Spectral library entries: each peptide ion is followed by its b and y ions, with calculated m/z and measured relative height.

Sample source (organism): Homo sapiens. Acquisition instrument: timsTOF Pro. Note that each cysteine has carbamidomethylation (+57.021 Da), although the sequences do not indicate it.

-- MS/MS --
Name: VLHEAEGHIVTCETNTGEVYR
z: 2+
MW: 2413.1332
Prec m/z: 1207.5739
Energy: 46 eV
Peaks
338.18 <419> y2
437.25 <338> y3
479.26 <297> b4
550.30 <607> b5
623.31 <338> y5
679.34 <554> b6
724.36 <742> y6
736.36 <378> b7
873.42 <756> b8
939.45 <149> y8
986.51 <149> b9
1068.50 <135> y9
1085.57 <378> b10
1186.62 <999> b11

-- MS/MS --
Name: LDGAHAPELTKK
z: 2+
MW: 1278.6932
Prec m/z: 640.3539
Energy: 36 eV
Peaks
229.12 <285> b2
275.21 <320> y2
286.14 <204> b3
357.18 <421> b4
376.26 <442> y3
489.34 <523> y4
494.24 <387> b5
565.27 <408> b6
618.38 <571> y5
662.33 <415> b7
715.43 <999> y6
786.47 <979> y7
791.37 <408> b8
904.45 <143> b9
923.53 <428> y8
1005.50 <68> b10
1051.59 <82> y10
1133.59 <82> b11
1166.62 <265> y11

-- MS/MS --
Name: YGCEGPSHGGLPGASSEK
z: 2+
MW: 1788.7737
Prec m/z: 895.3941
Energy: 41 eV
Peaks
363.19 <324> y3
381.12 <324> b3
450.22 <810> y4
510.17 <351> b4
567.19 <999> b5
675.33 <716> y7
751.27 <635> b7
888.33 <607> b8
902.46 <999> y10
1039.52 <621> y11
1115.46 <959> b11
1223.60 <675> y13
1269.53 <149> b13
1280.62 <716> y14
1427.60 <149> b15

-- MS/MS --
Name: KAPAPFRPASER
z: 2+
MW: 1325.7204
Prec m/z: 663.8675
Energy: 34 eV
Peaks
465.28 <999> b5
559.28 <733> y5
768.45 <782> b7
959.51 <999> y8
1127.60 <516> y10
1152.62 <882> b11